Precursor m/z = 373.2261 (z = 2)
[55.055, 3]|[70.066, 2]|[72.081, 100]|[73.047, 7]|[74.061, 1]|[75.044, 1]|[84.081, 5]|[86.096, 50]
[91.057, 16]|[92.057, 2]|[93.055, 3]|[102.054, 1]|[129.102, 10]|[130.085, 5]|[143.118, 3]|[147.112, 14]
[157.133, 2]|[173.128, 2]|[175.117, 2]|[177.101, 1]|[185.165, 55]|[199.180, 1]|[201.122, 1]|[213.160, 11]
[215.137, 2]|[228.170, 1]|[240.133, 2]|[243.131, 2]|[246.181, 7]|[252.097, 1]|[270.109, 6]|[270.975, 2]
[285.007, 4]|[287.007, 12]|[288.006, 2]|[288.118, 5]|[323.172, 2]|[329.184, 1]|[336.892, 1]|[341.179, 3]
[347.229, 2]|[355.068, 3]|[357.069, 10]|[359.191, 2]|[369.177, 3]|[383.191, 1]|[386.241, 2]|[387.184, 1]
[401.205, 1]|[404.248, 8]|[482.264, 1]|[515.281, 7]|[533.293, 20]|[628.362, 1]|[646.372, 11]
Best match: VLEGTVK
ID confidence: 99%
Modified residues: none
Molecular formula: C33H60N8O11
Intensity explained: 78%
Protein match: Pyrroline-5-carboxylate reductase (PRO3, P32263)
Position in protein: 222-228
Order not shown by the fragments: none
Marked peaks: 72.081 = Imm-V; 185.165 = a2; 86.096 = Imm-L/I; 533.293 = y5; 147.112 = y1; 646.372 = y6; 213.160 = b2; 129.102 = y1-H2O; 404.248 = y4; 246.181 = y2; 515.281 = y5-H2O; 270.109 = internal EGT-H2O; 288.118 = internal EGT; 84.081 = Imm-K-NH3; 130.085 = y1-NH3; 386.241 = y4-H2O; 173.128 = internal TV-CO; 347.229 = y3; 215.137 = internal LE-CO; 243.131 = internal LE; 74.061 = Imm-T; 228.170 = y2-H2O; 628.362 = y6-H2O; 102.054 = Imm-E; 482.264 = b5-H2O; 401.205 = internal LEGT; 387.184 = internal EGTV; 201.122 = internal TV

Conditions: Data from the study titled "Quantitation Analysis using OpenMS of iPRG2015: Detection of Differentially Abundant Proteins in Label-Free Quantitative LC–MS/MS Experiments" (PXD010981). The sample originates from Saccharomyces cerevisiae. Digestion was done with trypsin. The peptide ions were fragmented by HCD; the mass spectrometer was Q Exactive.